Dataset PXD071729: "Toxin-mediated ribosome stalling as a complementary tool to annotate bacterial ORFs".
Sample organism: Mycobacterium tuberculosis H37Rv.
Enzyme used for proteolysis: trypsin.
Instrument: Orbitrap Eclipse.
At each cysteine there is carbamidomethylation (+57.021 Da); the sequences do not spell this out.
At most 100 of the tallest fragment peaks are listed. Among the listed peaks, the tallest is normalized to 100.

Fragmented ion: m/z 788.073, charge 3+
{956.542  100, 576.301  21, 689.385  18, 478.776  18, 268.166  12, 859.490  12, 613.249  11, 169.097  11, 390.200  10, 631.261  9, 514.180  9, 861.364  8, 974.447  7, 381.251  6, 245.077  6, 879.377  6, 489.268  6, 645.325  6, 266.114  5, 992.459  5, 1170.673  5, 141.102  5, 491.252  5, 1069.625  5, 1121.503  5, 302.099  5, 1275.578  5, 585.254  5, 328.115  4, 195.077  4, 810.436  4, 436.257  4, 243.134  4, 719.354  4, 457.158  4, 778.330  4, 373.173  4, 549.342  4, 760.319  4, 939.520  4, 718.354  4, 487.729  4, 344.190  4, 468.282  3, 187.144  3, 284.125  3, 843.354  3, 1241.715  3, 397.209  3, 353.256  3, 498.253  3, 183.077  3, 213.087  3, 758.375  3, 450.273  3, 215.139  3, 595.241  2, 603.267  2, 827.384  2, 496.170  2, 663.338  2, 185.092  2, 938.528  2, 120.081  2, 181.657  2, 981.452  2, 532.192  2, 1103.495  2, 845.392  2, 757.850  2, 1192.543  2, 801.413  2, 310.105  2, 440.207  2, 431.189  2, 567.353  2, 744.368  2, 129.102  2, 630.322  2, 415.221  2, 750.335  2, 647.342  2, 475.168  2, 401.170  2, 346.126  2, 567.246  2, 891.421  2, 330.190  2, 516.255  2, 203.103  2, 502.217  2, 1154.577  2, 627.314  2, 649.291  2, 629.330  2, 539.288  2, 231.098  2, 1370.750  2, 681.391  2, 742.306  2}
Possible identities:
- ETDEGVFTLEATLPAVISVNEK (confidence 99%)
Chemical formula: C104H168N24O38
From protein: Electron transfer flavoprotein subunit beta (etfB, P9WNG7)
Position in protein: 166-187
Species: Mycobacterium tuberculosis
Precursor neutral mass: 2361.197 Da
Labelled peaks:
120.081 immonium F
129.102 y1-H2O
141.102 internal PA-CO
169.097 internal PA
187.144 internal TL-CO
203.103 a2
213.087 b2-H2O
215.139 internal TL
231.098 b2
243.134 internal LE
245.077 internal DE
268.166 internal PAV
302.099 internal DEG
328.115 b3-H2O
346.126 b3
373.173 y3-NH3
381.251 internal LPAV
390.200 y3
401.170 internal DEGV
415.221 internal TLEA
457.158 b4-H2O
468.282 internal PAVIS
475.168 b4
478.776 y9²⁺
489.268 y4
491.252 internal FTLE
514.180 b5-H2O
532.192 b5
567.353 internal PAVISV
576.301 y5
603.267 a6
613.249 b6-H2O
631.261 b6
689.385 y6
750.335 a7
760.319 b7-H2O
778.330 b7
859.490 y8
861.364 b8-H2O
879.377 b8
938.528 y9-H2O
939.520 y9-NH3
956.542 y9
974.447 b9-H2O
992.459 b9
1069.625 y10
1103.495 b10-H2O
1121.503 b10
1170.673 y11
1192.543 b11
1241.715 y12
1275.578 b12-H2O
1370.750 y13